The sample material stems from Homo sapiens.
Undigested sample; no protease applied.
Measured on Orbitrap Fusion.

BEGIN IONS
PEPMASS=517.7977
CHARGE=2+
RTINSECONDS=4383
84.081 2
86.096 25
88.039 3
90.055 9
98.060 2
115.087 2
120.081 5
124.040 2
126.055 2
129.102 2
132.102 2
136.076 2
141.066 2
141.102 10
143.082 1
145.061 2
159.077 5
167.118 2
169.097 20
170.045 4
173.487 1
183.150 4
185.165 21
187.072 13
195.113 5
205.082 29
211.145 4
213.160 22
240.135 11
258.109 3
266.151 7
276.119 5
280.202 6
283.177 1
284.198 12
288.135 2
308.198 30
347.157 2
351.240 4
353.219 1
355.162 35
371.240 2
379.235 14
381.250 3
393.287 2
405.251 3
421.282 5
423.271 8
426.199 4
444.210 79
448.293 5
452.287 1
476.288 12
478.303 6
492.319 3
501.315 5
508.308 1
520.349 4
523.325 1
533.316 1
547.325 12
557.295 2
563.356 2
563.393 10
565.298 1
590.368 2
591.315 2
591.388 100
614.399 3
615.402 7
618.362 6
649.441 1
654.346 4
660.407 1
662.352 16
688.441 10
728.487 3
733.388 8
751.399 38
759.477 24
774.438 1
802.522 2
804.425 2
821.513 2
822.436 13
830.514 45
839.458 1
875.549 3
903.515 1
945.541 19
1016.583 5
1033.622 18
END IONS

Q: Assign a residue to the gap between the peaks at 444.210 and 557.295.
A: The separation is 113.085, consistent with leucine or isoleucine (L/I) at residue mass 113.084.

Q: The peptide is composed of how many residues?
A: Length: 11 residues.

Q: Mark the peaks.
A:
* 90.055 = y1
* 205.082 = y2
* 276.119 = y3
* 347.157 = y4
* 444.210 = y5
* 557.295 = y6
* 654.346 = y7
* 751.399 = y8
* 822.436 = y9
* 213.160 = b2
* 284.198 = b3
* 381.250 = b4
* 478.303 = b5
* 591.388 = b6
* 688.441 = b7
* 759.477 = b8
* 830.514 = b9
* 945.541 = b10
* 187.072 = y2-H2O
* 258.109 = y3-H2O
* 426.199 = y5-H2O
* 733.388 = y8-H2O
* 804.425 = y9-H2O
* 185.165 = a2
* 563.393 = a6
* 802.522 = a9
* 115.087 = internal AA-CO
* 141.102 = internal AP-CO
* 143.082 = internal AA
* 167.118 = internal PP-CO
* 169.097 = internal AP
* 183.150 = internal PL-CO
* 195.113 = internal PP
* 211.145 = internal PL
* 240.135 = internal PAA
* 266.151 = internal APP
* 308.198 = internal PPL
* 353.219 = internal LPAA
* 355.162 = internal PAAD
* 379.235 = internal APPL
* 405.251 = internal PPLP
* 476.288 = internal PPLPA
* 547.325 = internal PPLPAA
* 565.298 = internal PLPAAD
* 86.096 = Imm-L/I
* 88.039 = Imm-D

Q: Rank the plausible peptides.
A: LVAPPLPAADA [99%]

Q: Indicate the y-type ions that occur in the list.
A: y1, y2, y3, y4, y5, y6, y7, y8 and y9.

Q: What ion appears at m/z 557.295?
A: The ion y6 accounts for m/z 557.295: the last 6 residues (LPAADA), charge 1+.

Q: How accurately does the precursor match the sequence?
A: Calc. m/z 517.7977, error 0.0 ppm.

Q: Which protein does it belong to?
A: BOS complex subunit NCLN (NCLN, Q969V3), residues 32 to 42.